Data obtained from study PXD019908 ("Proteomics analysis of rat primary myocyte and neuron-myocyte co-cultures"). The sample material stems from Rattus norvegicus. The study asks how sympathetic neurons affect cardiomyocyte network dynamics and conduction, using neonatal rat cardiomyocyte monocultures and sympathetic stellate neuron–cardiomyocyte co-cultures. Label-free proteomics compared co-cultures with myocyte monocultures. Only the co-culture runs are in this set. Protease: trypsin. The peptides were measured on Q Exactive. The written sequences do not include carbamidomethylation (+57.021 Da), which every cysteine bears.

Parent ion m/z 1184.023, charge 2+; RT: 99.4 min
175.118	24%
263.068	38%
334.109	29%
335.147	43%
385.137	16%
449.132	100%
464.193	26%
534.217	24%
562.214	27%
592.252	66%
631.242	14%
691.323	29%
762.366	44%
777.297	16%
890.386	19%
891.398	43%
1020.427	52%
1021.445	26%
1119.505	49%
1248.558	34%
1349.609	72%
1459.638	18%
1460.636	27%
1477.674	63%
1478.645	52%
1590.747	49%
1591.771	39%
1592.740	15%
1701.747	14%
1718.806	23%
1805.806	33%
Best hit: M[Oxidation]DADLSQLQTEVEEAVQECR
Probability: 99%
Chemical formula: C94H155N27O40S2 | Monoisotopic mass: 2366.0366 Da | Bonds covered: 18 of 19 | Order taken from the database: M1-D2
Ion assignments: 175.118 y(1), 263.068 b(2), 334.109 b(3), 335.147 y(2), 385.137 b(4)-CH4SO, 449.132 b(4), 464.193 y(3), 562.214 b(5), 592.252 y(4), 631.242 b(6)-H2O, 691.323 y(5), 762.366 y(6), 777.297 b(7), 890.386 b(8), 891.398 y(7), 1020.427 y(8), 1119.505 b(10), 1248.558 b(11), 1349.609 y(11), 1459.638 b(13)-NH3, 1460.636 y(12)-NH3, 1477.674 y(12), 1590.747 y(13), 1701.747 y(14)-NH3, 1718.806 y(14), 1805.806 y(15)